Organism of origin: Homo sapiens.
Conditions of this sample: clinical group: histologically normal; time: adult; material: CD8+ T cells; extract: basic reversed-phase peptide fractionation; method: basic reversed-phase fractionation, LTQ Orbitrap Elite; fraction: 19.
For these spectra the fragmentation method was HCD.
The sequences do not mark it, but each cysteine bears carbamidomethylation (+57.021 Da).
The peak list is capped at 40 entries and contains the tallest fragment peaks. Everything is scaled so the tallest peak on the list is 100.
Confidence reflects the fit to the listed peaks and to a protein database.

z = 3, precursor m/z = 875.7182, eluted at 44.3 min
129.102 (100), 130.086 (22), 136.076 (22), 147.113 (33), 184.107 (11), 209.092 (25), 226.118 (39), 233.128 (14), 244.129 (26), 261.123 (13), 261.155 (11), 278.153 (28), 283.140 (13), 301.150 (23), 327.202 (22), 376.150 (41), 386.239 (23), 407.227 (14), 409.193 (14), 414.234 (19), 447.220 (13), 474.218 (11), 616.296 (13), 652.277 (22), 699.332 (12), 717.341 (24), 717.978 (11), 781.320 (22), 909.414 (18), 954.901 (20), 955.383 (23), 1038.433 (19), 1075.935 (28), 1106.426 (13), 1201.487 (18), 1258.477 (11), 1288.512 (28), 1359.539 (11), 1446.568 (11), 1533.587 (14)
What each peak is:
| m/z | ion |
|---|---|
| 147.113 | y1 |
| 278.153 | y2 |
| 409.193 | y3 |
| 652.277 | y5 |
| 781.320 | y6 |
| 909.414 | y7 |
| 954.901 | y16^2 |
| 244.129 | b2 |
| 301.150 | b3 |
| 414.234 | b4 |
| 616.296 | b6 |
| 717.341 | b7 |
| 129.102 | y1-H2O |
| 130.086 | y1-NH3 |
| 261.123 | y2-NH3 |
| 226.118 | b2-H2O |
| 283.140 | b3-H2O |
| 699.332 | b7-H2O |
| 386.239 | a4 |
| 376.150 | PYD internal |
| 136.076 | imm. Y |
Call: DKGLSDTPYDSSASYEKENEMMK
Confidence: 0.99
Other possibilities: none
Modifications: none
Monoisotopic mass: 2624.1258 Da
Precursor mass error: +2.6 ppm
Share of listed intensity explained: 64%
Bonds covered: 11 of 22
Organism: Homo sapiens
Neutral mass: 2624.133 Da